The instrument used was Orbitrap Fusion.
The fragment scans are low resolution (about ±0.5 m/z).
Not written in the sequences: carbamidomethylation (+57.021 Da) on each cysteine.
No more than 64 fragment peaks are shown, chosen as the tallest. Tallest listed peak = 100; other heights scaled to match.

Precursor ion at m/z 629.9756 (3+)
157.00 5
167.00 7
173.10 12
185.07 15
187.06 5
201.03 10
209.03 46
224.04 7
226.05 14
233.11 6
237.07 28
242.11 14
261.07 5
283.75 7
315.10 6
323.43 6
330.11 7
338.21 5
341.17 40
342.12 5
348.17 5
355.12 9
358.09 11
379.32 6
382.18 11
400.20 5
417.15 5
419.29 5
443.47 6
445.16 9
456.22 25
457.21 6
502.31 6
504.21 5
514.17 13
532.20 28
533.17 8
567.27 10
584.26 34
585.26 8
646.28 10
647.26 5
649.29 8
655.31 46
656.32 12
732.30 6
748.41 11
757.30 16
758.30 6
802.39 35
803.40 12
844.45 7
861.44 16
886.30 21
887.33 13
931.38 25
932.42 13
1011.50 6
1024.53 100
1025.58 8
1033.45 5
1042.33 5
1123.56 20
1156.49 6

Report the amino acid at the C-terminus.
Residue: arginine (R).

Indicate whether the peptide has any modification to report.
Yes, this peptide has a heavy SILAC label on R17.

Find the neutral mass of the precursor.
Taking the proton mass 1.00728 off the m/z and then multiplying by 3 gives 1886.905 Da.

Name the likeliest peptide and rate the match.
LSPPYSSPQEFAQDVGR[+10.0083]
Chance of being right: 0.99

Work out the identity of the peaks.
y1-H2O = 167.00 | a2 = 173.10 | y1 = 185.07 | b2 = 201.03 | y2-H2O = 224.04 | y2 = 242.11 | y3 = 341.17 | y4 = 456.22 | y5-NH3 = 567.27 | y5 = 584.26 | y5 isotope = 585.26 | y6 = 655.31 | y6 isotope = 656.32 | b7 = 732.30 | y7 = 802.39 | y7 isotope = 803.40 | y15++ = 844.45 | y8 = 931.38 | y8 isotope = 932.42 | y10 = 1156.49